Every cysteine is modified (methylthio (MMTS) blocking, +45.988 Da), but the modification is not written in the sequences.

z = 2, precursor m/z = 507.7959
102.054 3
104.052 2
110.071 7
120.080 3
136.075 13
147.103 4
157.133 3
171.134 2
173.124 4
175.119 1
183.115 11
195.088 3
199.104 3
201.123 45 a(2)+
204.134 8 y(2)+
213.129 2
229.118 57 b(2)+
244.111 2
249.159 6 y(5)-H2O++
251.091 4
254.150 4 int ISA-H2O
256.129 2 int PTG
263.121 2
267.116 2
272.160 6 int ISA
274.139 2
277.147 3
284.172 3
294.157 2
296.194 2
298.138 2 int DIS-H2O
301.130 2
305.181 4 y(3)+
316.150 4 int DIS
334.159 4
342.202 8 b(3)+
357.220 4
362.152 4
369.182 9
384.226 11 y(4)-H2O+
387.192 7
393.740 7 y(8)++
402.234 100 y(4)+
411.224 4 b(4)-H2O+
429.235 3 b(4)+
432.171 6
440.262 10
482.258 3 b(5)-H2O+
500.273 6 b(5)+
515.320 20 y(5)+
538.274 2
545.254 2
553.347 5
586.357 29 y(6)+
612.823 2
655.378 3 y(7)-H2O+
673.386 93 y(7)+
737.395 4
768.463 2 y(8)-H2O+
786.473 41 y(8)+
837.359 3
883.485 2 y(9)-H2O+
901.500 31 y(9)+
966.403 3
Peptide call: LDISALPTGK
Certainty: firm, 99%
Monoisotopic mass: 1013.5757 Da
Mass error: +1.5 ppm
Observed mass: 1013.577 Da
Order not shown by the fragments: G9-K10

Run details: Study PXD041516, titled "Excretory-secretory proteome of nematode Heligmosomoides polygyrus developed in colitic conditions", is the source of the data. The sample was taken from Heligmosomoides polygyrus bakeri. The sample: material: excretory-secretory products; time: L4 stage (6 days post infection). Enzyme used for proteolysis: trypsin. Instrument: LTQ Orbitrap Elite.